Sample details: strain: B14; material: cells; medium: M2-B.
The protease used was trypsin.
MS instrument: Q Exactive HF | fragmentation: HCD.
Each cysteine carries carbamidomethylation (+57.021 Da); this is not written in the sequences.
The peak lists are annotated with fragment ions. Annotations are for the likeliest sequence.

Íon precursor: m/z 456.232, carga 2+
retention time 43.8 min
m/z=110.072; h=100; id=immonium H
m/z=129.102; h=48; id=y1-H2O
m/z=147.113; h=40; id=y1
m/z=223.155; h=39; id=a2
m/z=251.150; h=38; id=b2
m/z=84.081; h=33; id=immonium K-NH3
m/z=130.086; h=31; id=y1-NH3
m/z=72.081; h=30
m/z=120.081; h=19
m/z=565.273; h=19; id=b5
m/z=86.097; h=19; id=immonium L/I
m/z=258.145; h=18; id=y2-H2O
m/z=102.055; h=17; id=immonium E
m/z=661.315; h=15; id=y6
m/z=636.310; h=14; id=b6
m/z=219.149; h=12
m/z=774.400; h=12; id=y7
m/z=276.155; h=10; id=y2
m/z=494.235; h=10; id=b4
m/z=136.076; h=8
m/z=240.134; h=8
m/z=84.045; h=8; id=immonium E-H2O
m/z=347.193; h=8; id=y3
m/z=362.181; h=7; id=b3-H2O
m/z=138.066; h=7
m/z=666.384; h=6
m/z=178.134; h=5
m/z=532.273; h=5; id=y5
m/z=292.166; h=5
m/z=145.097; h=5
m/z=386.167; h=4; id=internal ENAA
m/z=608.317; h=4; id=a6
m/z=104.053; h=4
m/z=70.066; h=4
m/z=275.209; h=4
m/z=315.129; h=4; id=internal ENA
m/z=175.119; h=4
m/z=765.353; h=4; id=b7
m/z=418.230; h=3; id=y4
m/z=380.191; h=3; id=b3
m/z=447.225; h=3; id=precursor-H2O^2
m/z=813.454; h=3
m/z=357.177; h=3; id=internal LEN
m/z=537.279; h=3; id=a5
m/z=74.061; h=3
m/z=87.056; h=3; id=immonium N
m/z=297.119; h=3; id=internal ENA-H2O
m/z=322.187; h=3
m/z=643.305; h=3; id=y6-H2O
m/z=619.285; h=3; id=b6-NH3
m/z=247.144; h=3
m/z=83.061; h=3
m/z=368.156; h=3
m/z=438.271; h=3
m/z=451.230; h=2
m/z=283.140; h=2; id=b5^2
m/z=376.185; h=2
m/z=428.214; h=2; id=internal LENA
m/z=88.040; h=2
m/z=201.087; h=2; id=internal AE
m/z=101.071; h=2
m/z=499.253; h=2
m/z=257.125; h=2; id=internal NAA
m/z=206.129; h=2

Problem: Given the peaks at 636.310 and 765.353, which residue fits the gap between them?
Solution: Between the peaks lies a gap of 129.043, matching glutamate (E), for which the residue mass is 129.043.

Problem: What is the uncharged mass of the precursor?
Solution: Computed: 910.449 Da. Method: (m/z − 1.00728) × 2.

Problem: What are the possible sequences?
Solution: HLENAAEK (secure, 99%)

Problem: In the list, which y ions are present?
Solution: y1, y2, y3, y4, y5, y6 and y7.